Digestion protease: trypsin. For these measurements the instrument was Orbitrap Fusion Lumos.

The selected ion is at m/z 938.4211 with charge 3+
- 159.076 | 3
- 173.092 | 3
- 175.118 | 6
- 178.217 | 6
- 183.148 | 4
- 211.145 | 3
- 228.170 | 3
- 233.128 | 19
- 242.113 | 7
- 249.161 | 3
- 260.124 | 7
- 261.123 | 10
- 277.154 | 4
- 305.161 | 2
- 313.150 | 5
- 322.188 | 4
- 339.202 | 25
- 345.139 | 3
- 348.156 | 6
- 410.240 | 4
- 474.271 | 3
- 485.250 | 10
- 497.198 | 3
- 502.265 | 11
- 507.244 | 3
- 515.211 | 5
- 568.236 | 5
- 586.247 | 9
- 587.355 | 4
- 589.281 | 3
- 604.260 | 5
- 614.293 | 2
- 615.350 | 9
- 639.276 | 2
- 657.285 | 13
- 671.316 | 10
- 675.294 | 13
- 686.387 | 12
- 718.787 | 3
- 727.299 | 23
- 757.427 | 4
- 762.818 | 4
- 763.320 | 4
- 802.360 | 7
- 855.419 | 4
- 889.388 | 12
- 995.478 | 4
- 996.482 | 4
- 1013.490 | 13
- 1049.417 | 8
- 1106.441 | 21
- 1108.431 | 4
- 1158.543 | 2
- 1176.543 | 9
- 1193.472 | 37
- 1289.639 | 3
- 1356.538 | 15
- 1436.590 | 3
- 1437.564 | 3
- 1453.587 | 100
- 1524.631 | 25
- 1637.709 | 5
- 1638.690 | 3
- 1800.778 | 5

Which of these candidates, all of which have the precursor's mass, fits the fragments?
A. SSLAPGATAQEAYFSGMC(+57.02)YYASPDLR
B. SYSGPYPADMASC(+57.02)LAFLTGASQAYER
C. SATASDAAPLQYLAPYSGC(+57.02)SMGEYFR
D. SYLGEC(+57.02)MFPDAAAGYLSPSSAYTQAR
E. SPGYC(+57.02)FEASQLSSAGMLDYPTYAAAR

SATASDAAPLQYLAPYSGC(+57.02)SMGEYFR (C).

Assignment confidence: 99%
Peak labels: 175.118 -> y1, 322.188 -> y2, 485.250 -> y3, 614.293 -> y4, 671.316 -> y5, 802.360 -> y6, 889.388 -> y7, 1049.417 -> y8, 1106.441 -> y9, 1193.472 -> y10, 1356.538 -> y11, 1453.587 -> y12, 727.299 -> y12++, 1524.631 -> y13, 762.818 -> y13++, 1637.709 -> y14, 1800.778 -> y15, 159.076 -> b2, 260.124 -> b3, 604.260 -> b7, 675.294 -> b8, 1013.490 -> b11, 1176.543 -> b12, 1289.639 -> b13, 305.161 -> y2-NH3, 718.787 -> y12-NH3++, 242.113 -> b3-H2O, 313.150 -> b4-H2O, 515.211 -> b6-H2O, 586.247 -> b7-H2O, 657.285 -> b8-H2O, 995.478 -> b11-H2O, 1158.543 -> b12-H2O, 173.092 -> int. AT, 183.148 -> int. PL-CO, 211.145 -> int. PL, 233.128 -> int. PY-CO, 249.161 -> int. YL-CO, 261.123 -> int. PY, 277.154 -> int. YL, 339.202 -> int. PLQ, 345.139 -> int. ASDA, 348.156 -> int. PYS, 410.240 -> int. APLQ, 502.265 -> int. PLQY, 615.350 -> int. PLQYL, 686.387 -> int. PLQYLA, 763.320 -> y13++ iso1, 996.482 -> b11-H2O iso1